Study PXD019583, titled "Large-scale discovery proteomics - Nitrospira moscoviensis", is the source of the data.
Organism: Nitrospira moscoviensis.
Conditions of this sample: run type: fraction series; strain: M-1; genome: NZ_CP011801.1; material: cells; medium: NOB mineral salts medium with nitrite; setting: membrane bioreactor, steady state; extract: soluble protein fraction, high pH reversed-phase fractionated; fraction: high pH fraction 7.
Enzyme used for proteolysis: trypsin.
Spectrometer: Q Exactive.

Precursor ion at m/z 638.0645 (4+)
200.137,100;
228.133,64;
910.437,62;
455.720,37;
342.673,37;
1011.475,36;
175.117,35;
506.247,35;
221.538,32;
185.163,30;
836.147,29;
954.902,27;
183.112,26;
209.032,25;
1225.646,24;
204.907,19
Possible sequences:
#1 NIWIPSMYGTYVITPEHLSGDR, 60%
#2 none of these, 40%
Precursor neutral mass: 2548.229 Da
Annotated peaks: {"y1": 175.117, "a2": 200.137, "b2": 228.133, "y6^2": 342.673, "y8^2": 455.720, "y9^2": 506.247, "y8": 910.437, "y9": 1011.475}